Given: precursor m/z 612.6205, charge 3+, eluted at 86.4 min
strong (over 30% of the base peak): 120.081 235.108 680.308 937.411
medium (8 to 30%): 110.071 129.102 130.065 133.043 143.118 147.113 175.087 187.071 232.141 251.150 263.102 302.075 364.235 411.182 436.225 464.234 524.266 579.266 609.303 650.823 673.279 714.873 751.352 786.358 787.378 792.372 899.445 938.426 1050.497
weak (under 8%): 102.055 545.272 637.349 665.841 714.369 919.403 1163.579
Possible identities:
#1 DFC(cam)LHLLGEATDSTEK, probability 0.99
Formula: C78H122N20O29S
Monoisotopic mass: 1834.8407 Da
Precursor error: -0.6 ppm
Bonds covered: 10 of 15
Peak annotations: 102.055 [immonium E]; 110.071 [immonium H]; 120.081 [immonium F]; 129.102 [y1-H2O]; 133.043 [immonium C(cam)]; 147.113 [y1]; 187.071 [internal GE]; 235.108 [a2]; 251.150 [internal LH]; 263.102 [b2]; 364.235 [internal LHL]; 411.182 [internal C(cam)LH]; 464.234 [y4]; 524.266 [internal C(cam)LHL]; 579.266 [y5]; 650.823 [y12 2+]; 673.279 [b5]; 680.308 [y6]; 751.352 [y7]; 786.358 [b6]; 787.378 [y14 2+]; 899.445 [b7]; 919.403 [y9-H2O]; 937.411 [y9]; 1050.497 [y10]; 1163.579 [y11]

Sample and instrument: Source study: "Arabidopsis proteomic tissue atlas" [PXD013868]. Taxon: Arabidopsis thaliana. Conditions of this sample: strain: Columbia-0; genotype: wild type. The proteins were cleaved with trypsin. Recorded with HCD fragmentation (instrument: Q Exactive HF).